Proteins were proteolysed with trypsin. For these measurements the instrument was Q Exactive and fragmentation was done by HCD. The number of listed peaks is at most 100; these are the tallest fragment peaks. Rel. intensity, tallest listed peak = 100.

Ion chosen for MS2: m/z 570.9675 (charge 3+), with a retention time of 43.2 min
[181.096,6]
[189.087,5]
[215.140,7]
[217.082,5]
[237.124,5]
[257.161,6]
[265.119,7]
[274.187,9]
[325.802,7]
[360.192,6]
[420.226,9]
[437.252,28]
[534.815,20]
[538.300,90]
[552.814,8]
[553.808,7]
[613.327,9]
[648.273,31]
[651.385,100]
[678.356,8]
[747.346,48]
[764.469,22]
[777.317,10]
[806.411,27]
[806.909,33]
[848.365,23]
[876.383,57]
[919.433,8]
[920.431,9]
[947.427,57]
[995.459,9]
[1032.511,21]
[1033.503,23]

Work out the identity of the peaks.
274.187	y2 +VR
437.252	y3 +Y
538.300	y4 +T
651.385	y5 +I
764.469	y6 +I
806.411	y14^2
747.346	b7
876.383	b8 +E
947.427	b9 +A
257.161	y2-NH3
420.226	y3-NH3
919.433	a9
215.140	internal IT
237.124	internal TY-CO
265.119	internal TY
806.909	y14^2 M+1
920.431	a9 M+1

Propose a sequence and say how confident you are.
VGGDRFDEAIITYVR
Chance of being right: 0.99
Other contenders: none in contention

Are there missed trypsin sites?
1, namely after R5.

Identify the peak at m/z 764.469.
m/z 764.469 is y6: the last 6 residues (IITYVR), charge 1+.

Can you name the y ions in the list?
y2, y3, y4, y5, y6 and y14.

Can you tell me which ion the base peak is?
At m/z 651.385: y5, corresponding to the last 5 residues (ITYVR), charge 1+.